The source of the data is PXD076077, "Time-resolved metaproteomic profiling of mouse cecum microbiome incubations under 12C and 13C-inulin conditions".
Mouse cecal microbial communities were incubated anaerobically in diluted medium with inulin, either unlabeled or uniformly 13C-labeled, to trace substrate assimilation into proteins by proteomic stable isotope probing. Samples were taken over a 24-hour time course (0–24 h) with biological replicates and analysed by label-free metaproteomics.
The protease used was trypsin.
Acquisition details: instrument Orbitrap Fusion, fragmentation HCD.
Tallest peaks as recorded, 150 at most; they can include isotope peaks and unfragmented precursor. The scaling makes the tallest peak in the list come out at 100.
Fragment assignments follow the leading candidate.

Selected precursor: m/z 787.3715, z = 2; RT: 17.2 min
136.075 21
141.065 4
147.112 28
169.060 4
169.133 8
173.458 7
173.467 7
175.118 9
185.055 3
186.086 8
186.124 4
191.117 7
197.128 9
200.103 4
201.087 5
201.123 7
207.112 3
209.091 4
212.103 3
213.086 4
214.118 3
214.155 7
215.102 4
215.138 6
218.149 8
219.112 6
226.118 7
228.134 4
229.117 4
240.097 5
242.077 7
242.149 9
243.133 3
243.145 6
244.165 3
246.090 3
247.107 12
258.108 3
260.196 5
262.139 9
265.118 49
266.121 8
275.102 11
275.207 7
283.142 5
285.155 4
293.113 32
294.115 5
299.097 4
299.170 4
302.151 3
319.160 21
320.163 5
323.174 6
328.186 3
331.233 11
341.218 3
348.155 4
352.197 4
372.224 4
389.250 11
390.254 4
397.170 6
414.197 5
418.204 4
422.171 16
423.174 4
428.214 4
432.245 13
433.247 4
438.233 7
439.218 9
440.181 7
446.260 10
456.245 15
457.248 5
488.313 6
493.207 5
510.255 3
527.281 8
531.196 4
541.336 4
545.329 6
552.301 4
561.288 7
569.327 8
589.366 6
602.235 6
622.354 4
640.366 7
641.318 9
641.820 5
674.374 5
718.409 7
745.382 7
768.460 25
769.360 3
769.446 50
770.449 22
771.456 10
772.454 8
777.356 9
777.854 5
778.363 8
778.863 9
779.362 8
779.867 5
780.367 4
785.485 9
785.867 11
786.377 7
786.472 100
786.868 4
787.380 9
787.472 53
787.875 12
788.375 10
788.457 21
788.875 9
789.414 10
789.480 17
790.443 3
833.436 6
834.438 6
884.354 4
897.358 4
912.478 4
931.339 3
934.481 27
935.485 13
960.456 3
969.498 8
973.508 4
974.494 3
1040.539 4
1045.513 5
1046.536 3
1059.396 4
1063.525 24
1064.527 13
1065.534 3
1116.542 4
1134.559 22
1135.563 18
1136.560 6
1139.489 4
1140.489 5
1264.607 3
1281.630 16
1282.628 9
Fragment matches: 147.11: y1 +K | 275.21: y2 +K | 389.25: y3 +N | 488.31: y4 +V | 589.37: y5 +T | 718.41: y6 +E | 833.44: y7 +D | 934.48: y8 +T | 1063.53: y9 +E | 1134.56: y10 +A | 1281.63: y11 +F | 641.32: y11^2 | 293.11: b2 +EY | 440.18: b3 +F | 372.22: y3-NH3 | 1045.51: y9-H2O | 1116.54: y10-H2O | 1264.61: y11-NH3 | 275.10: b2-H2O | 422.17: b3-H2O | 493.21: b4-H2O | 265.12: a2 | 778.86: parent-NH3^2 | 348.16: internal FAE | 136.08: Imm-Y | 266.12: a2 iso1 | 294.12: b2 iso1 | 390.25: y3 iso1 | 423.17: b3-H2O iso1 | 641.82: y11^2 iso1 | 779.36: parent-NH3^2 iso1 | 779.87: parent-NH3^2 iso2 | 780.37: parent-NH3^2 iso3 | 834.44: y7 iso1 | 935.49: y8 iso1 | 1064.53: y9 iso1 | 1065.53: y9 iso2 | 1135.56: y10 iso1 | 1136.56: y10 iso2 | 1282.63: y11 iso1
ID: EYFAETDETVNKK (prob. 0.99)
Modified residues: none; Calculated monoisotopic mass: 1572.7308 Da; Share of listed intensity explained: 33%; Residues the ladder does not order: E1-Y2